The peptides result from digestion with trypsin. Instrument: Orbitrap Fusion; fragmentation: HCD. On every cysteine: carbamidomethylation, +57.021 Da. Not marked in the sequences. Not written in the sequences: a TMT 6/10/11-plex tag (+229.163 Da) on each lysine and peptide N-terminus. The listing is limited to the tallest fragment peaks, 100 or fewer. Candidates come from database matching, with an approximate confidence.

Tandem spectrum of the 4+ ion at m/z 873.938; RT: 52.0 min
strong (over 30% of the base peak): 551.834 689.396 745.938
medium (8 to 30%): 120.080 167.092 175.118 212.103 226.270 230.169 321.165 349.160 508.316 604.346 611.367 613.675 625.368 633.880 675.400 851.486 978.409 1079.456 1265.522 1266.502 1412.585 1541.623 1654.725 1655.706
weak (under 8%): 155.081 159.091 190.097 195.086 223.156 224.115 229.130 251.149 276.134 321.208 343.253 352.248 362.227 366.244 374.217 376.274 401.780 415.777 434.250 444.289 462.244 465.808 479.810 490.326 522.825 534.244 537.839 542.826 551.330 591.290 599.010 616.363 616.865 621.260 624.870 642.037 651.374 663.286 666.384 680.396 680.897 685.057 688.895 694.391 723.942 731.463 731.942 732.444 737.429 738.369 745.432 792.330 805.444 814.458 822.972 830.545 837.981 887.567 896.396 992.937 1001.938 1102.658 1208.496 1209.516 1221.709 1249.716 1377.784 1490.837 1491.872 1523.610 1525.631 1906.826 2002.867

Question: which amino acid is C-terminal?
Residue: arginine (R).

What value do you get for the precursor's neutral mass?
That works out to 3491.723 Da: (m/z − 1.00728) × 4.

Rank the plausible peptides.
  KGSVGAGSFQLPGGHLEFGETWEECAQR, probability 99%

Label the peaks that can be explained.
120.080 imm. F | 155.081 int PG | 159.091 imm. W | 167.092 int GH-CO | 175.118 y1 | 195.086 int GH | 212.103 int PGG | 223.156 int HL-CO | 230.169 intact tag | 251.149 int HL | 276.134 int FQ | 349.160 int PGGH | 366.244 b3++ | 374.217 y3 | 415.777 b4++ | 444.289 b5++ | 462.244 int PGGHL | 479.810 b6++ | 508.316 b7++ | 534.244 y4 | 542.826 b8-H2O++ | 551.834 b8++ | 591.290 int PGGHLE | 613.675 b15+++ | 616.363 b9-H2O++ | 616.865 b9-H2O++ 13C | 625.368 b9++ | 651.374 b16+++ | 663.286 y5 | 680.396 b10-H2O++ | 680.897 b10-H2O++ 13C | 689.396 b10++ | 694.391 b17+++ | 737.429 b11-NH3++ | 745.938 b11++ | 792.330 y6 | 814.458 b13-NH3++ | 822.972 b13++ | 830.545 b4 | 851.486 b14++ | 887.567 b5 | 896.396 y14++ | 978.409 y7 | 992.937 y17-H2O++ | 1001.938 y17++ | 1079.456 y8 | 1102.658 b8 | 1208.496 y9 | 1249.716 b9 | 1265.522 y10 | 1377.784 b10 | 1412.585 y11 | 1523.610 y12-H2O | 1541.623 y12 | 1654.725 y13 | 2002.867 y17

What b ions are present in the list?
b3, b4, b5, b6, b7, b8, b9, b10, b11, b13, b14, b15, b16 and b17.

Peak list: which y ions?
y1, y3, y4, y5, y6, y7, y8, y9, y10, y11, y12, y13, y14 and y17.

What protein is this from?
Nucleotide triphosphate diphosphatase NUDT15 (NUDT15, Q9NV35), residues 35 to 62.